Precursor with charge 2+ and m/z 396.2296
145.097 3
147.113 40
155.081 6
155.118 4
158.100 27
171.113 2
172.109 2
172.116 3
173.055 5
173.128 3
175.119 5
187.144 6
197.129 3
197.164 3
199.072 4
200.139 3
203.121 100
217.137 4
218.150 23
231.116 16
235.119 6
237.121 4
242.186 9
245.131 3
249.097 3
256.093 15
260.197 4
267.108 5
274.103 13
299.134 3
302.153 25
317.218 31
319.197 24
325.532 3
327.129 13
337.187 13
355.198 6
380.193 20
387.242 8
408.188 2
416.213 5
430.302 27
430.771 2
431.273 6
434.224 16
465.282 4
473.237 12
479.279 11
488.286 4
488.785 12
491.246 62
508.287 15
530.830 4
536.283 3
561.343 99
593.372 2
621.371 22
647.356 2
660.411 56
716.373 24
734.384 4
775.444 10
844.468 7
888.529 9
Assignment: MVMLGLK [99%]
PTMs: none
Chemical formula: C35H66N8O8S2
Calculated mass: 790.4445 Da
Precursor mass error: +0.2 ppm
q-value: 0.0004
Organism: Mus musculus
Observed mass: 790.445 Da
Annotation:
y1 147.113
LG internal 171.113
a2 203.121
ML-CO internal 217.137
b2 231.116
y2-H2O 242.186
ML internal 245.131
y2 260.197
MLG internal 302.153
y3 317.218
y4 430.302
y5 561.343
y6 660.411

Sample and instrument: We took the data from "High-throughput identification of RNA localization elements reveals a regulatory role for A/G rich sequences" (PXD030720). The sample derives from Mus musculus. Desthiobiotinylated in vitro transcribed RNA probes on streptavidin beads incubated with differentiated CAD or N2a cell lysate; eluates TCA-precipitated, microwave-assisted trypsin digestion; nanoAcquity UPLC with Q Exactive, HCD; MaxQuant label-free. Recorded for this sample: material: RNA pull-down eluate from differentiated neuronal cell lysate; extract: desthiobiotinylated RNA affinity purification. Proteins were cut into peptides with trypsin. Instrument of acquisition: Q Exactive HF. Fragment peaks have been charge-reduced to 1+ wherever their charge could be determined.